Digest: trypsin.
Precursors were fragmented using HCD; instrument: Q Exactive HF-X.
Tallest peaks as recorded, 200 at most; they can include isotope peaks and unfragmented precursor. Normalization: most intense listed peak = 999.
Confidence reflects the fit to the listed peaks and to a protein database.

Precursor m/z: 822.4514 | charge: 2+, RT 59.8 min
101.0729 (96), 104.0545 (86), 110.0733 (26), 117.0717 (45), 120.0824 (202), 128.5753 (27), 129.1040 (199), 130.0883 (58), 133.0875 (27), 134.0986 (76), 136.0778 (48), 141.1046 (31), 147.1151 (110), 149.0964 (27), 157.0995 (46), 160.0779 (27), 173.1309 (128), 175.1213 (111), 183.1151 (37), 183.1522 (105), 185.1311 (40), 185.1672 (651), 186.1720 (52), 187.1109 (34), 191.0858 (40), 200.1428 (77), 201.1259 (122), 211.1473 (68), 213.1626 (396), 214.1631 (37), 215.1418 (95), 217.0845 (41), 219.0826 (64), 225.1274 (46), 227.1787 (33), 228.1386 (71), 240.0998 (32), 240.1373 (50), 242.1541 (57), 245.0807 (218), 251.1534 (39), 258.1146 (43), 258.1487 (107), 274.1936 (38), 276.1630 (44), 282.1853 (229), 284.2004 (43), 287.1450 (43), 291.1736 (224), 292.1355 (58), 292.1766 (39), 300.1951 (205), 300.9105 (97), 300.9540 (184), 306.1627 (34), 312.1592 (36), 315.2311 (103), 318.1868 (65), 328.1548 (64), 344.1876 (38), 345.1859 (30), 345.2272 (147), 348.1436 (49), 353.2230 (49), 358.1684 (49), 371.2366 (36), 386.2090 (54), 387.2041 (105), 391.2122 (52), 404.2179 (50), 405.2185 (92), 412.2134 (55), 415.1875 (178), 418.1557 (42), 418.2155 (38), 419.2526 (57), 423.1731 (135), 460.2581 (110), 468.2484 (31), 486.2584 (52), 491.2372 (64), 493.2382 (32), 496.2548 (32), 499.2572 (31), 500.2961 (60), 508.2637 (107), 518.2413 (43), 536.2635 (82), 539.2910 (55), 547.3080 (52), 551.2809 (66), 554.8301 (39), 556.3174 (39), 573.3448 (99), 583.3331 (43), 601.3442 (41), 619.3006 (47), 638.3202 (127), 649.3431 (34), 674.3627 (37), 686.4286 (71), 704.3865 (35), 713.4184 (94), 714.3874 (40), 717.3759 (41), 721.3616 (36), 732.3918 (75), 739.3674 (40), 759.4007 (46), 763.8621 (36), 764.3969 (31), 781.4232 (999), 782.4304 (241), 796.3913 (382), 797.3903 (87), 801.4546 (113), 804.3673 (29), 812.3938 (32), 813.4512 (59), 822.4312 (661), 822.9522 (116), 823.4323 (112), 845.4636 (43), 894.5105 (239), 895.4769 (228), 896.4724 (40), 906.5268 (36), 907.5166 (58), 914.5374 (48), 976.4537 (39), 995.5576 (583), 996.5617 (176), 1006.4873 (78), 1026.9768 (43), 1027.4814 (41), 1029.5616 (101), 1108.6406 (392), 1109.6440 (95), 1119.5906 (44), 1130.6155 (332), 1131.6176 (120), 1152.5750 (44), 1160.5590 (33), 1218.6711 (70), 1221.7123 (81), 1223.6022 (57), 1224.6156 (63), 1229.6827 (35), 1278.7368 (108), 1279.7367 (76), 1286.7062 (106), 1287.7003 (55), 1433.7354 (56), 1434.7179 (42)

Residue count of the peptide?
14 amino acid residues.

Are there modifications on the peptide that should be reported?
No modifications to list.

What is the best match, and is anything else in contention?
  MSFGLLTLPHQLMR (confidence 99%)

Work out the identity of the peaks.
101.07 [Imm-Q], 104.05 [Imm-M], 110.07 [Imm-H], 120.08 [Imm-F], 175.12 [y1], 191.09 [a2], 219.08 [b2], 284.20 [int GLL], 306.16 [y2], 318.19 [int FGL], 348.14 [b3-H2O], 405.22 [int SFGL], 419.25 [y3], 423.17 [b4], 508.26 [a5], 536.26 [b5], 547.31 [y4], 554.83 [y9++], 649.34 [b6], 713.42 [y12++], 732.39 [b7-H2O], 764.40 [y6-NH3], 781.42 [y6], 782.43 [y6 isotope], 813.45 [precursor-H2O++], 845.46 [b8-H2O], 894.51 [y7], 995.56 [y8], 996.56 [y8 isotope], 1108.64 [y9], 1109.64 [y9 isotope], 1221.71 [y10], 1278.74 [y11], 1279.74 [y11 isotope]

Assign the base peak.
m/z: 781.4232 | Ion: y6 | Description: the last 6 residues (PHQLMR), charge 1+

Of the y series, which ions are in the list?
y1, y2, y3, y4, y6, y7, y8, y9, y10, y11 and y12.

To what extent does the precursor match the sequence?
The calculated m/z equals 822.4416; accordingly, the error equals +11.9 ppm.